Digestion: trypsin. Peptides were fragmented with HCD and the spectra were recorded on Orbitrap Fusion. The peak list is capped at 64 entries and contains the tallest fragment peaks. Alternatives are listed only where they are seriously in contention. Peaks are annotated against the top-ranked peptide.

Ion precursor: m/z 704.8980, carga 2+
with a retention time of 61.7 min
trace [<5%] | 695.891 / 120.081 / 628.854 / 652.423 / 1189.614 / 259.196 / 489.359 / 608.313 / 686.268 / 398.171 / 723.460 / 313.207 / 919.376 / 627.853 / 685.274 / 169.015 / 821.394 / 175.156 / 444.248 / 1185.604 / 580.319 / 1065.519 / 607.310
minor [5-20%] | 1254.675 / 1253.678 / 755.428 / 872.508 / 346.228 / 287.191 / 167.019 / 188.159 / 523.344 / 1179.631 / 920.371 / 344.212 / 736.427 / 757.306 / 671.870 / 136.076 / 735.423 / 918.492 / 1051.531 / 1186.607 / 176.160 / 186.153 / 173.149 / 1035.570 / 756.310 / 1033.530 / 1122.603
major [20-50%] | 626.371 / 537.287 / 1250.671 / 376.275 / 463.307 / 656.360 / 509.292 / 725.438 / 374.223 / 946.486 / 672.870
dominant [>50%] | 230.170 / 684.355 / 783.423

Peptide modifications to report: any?
Yes. Present: a TMT 6/10/11-plex tag on the N-terminus and a TMT 6/10/11-plex tag on K8.

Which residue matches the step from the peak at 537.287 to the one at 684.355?
The step is 147.068; phenylalanine (F) has residue mass 147.068 and matches it.

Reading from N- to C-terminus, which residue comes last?
K, that is, lysine.

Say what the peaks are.
120.08: F immonium
136.08: Y immonium
230.17: tag ion
259.20: a1
287.19: b1
346.23: a2
374.22: b2
376.28: y1
398.17: SYF internal
463.31: y2
509.29: a3
537.29: b3
626.37: y3
656.36: a4
684.36: b4
695.89: p-H2O^2
725.44: y4
755.43: a5
783.42: b5
872.51: y5
918.49: a6
946.49: b6
1035.57: y6
1122.60: y7

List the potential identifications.
- (+229.16)-GSYFVYSK(+229.16) - 99%

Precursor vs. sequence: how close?
Theoretical m/z = 704.8975, thus error = +0.7 ppm.

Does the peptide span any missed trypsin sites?
Zero.